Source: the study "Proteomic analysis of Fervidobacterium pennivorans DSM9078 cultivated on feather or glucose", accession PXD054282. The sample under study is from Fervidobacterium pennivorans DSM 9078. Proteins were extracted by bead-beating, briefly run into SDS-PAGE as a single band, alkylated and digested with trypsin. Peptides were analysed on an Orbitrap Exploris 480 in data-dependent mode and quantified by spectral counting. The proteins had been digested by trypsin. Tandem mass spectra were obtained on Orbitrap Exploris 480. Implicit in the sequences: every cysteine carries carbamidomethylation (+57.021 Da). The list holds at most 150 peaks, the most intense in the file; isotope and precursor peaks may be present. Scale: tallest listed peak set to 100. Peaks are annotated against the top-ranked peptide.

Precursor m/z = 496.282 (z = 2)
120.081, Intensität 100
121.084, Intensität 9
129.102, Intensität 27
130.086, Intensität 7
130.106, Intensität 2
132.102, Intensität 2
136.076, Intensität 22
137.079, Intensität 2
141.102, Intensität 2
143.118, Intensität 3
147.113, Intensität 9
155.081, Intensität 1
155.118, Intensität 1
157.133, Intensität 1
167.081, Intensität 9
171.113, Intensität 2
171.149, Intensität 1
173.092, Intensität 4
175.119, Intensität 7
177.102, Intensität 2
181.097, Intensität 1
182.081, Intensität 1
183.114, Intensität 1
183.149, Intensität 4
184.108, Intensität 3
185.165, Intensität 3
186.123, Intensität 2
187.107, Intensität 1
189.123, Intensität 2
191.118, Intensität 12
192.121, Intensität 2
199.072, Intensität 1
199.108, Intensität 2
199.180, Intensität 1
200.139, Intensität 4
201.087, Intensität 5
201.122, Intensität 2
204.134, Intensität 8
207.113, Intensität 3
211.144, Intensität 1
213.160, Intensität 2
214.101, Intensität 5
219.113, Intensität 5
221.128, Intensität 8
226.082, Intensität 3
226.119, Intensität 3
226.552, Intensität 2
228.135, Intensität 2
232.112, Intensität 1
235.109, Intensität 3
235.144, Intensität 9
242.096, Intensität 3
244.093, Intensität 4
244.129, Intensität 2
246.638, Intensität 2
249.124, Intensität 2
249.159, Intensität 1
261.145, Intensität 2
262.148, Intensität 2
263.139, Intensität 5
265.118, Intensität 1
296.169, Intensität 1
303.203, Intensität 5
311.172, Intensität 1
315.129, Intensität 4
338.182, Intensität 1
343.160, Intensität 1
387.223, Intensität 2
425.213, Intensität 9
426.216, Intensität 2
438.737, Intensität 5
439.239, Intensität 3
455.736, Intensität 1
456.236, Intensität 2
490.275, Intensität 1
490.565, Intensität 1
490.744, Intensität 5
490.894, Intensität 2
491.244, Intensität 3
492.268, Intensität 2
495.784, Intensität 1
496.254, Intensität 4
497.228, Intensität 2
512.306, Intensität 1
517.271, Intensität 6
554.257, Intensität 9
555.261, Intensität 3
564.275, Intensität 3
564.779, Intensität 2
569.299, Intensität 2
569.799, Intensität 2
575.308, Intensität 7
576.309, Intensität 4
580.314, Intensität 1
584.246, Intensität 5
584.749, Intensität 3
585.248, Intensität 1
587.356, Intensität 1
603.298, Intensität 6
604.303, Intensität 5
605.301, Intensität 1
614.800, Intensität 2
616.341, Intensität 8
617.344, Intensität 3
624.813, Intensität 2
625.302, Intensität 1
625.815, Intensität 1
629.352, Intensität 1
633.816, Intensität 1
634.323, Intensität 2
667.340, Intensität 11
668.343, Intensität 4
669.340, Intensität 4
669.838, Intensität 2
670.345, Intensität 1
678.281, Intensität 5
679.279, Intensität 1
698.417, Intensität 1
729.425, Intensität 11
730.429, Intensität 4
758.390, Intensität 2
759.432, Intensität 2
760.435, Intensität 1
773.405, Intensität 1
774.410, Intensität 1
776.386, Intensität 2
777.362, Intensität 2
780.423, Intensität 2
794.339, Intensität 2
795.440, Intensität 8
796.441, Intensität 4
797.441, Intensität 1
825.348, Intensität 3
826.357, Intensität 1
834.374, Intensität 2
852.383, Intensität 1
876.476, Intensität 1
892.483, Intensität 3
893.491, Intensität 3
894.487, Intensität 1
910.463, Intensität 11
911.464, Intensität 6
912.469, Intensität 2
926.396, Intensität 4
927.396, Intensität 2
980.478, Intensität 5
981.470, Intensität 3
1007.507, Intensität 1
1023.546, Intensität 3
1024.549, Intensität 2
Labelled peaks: 175.119 = y(1); 517.271 = y(4); 616.341 = y(5); 729.425 = y(6); 892.483 = y(7); 263.139 = b(2); 235.144 = a(2); 136.076 = imm. Y; 137.079 = imm. Y M+1; 617.344 = y(5) M+1; 730.429 = y(6) M+1; 893.491 = y(7) M+1; 894.487 = y(7) M+2
Peptide call: VYIVLNDR
Confidence in the match: 90%
Mods: none
Elemental formula: C45H74N12O13
Calculated mass: 990.5498 Da
Protein: Cyclic nucleotide-binding protein (Ferpe_1629, H9UDU5)
Organism: Fervidobacterium pennivorans
Observed mass: 990.549 Da
Residues the ladder does not order: L5-D7